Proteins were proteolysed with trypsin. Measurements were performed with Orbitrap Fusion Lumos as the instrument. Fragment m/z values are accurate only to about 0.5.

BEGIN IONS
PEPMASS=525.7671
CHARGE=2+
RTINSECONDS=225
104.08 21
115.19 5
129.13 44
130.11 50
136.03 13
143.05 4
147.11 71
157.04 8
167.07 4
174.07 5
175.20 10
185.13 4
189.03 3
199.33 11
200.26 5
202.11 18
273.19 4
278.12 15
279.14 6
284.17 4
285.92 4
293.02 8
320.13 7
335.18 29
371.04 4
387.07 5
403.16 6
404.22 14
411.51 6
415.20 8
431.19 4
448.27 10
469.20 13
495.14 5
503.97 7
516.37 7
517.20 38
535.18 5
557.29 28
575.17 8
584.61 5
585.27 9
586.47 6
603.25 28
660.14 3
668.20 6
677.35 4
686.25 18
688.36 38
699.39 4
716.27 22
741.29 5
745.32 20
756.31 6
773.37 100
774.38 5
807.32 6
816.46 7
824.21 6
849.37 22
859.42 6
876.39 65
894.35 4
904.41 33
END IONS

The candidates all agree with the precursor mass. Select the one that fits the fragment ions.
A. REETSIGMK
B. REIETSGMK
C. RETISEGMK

A, which is REETSIGMK. Matched fragment ions of the b and y series: 14 for A, 9 for B and 9 for C.

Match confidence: confident, 99%
Annotated peaks:
imm(M) 104.08
a1 129.13
y1-NH3 130.11
y1 147.11
y2 278.12
y3 335.18
b3 415.20
y4-NH3 431.19
y4 448.27
b4 516.37
b5-H2O 585.27
b5 603.25
b6-NH3 699.39
b6 716.27
a7 745.32
b7-NH3 756.31
b7 773.37
b7 isotope 774.38
a8 or y8-H2O 876.39
y8 894.35
b8 904.41